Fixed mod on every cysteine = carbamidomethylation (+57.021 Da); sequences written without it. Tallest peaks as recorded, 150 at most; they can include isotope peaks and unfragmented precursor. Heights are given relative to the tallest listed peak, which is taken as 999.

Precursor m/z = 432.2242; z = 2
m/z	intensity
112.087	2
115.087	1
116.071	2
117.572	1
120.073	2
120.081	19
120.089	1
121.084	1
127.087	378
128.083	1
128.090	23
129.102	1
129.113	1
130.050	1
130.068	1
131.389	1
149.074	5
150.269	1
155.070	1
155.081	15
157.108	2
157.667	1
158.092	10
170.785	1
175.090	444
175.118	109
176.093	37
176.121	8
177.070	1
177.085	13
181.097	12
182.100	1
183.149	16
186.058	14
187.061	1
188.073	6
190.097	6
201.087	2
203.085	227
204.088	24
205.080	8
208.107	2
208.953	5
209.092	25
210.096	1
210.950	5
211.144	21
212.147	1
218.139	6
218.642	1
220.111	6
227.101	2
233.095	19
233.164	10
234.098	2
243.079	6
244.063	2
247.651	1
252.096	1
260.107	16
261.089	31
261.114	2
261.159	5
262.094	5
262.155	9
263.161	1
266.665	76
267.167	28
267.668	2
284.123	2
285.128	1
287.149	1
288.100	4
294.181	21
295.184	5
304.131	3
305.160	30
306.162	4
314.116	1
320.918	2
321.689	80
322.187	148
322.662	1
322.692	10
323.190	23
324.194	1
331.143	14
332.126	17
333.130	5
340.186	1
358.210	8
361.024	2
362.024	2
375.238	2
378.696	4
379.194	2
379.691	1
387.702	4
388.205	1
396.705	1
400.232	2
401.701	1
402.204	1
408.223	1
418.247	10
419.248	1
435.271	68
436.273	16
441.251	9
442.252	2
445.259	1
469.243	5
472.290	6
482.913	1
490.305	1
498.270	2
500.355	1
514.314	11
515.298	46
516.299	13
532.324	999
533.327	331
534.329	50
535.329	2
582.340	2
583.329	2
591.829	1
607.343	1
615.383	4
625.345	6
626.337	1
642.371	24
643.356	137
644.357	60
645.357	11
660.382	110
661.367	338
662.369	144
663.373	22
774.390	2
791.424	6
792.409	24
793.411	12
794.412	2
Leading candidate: AMQ[+0.9840]PLFR
P(correct): 99%
Calculated mass: 862.4371 Da
Cleavages seen: 6 of 6
Protein match: Thioredoxin domain-containing protein 3 (NME8, Q8N427)
Position in protein: 44-50
Organism: Homo sapiens
Order not fixed by the main ion series: none
Labelled peaks:
R-NH3 immonium 112.087
F immonium 120.081
F immonium iso1 121.084
R immonium 129.113
y1-H2O 157.108
y1-NH3 158.092
a2 175.090
y1 175.118
a2 iso1 176.093
y1 iso1 176.121
internal PL-CO 183.149
b2 203.085
b2 iso1 204.088
internal PL 211.144
internal PL iso1 212.147
internal Q[+0.9840]P 227.101
internal MQ[+0.9840]-CO 233.095
internal LF-CO 233.164
internal MQ[+0.9840]-CO iso1 234.098
internal MQ[+0.9840] 261.089
internal LF 261.159
internal MQ[+0.9840] iso1 262.094
y4++ 266.665
y4++ iso1 267.167
y4++ iso2 267.668
a3 304.131
y2-NH3 305.160
y2-NH3 iso1 306.162
b3-H2O 314.116
y2 322.187
y2 iso1 323.190
y2 iso2 324.194
b3 332.126
b3 iso1 333.130
internal Q[+0.9840]PL 340.186
internal PLF 358.210
y6++ 396.705
y3-NH3 418.247
y3-NH3 iso1 419.248
y3 435.271
y3 iso1 436.273
y4-H2O 514.314
y4-NH3 515.298
y4-NH3 iso1 516.299
y4 532.324
y4 iso1 533.327
y4 iso2 534.329
y4 iso3 535.329
y5 661.367
y5 iso1 662.369
y5 iso2 663.373
y6 792.409
y6 iso1 793.411
y6 iso2 794.412

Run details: The sample was sourced from Homo sapiens. Protease used: trypsin. The method of fragmentation was HCD.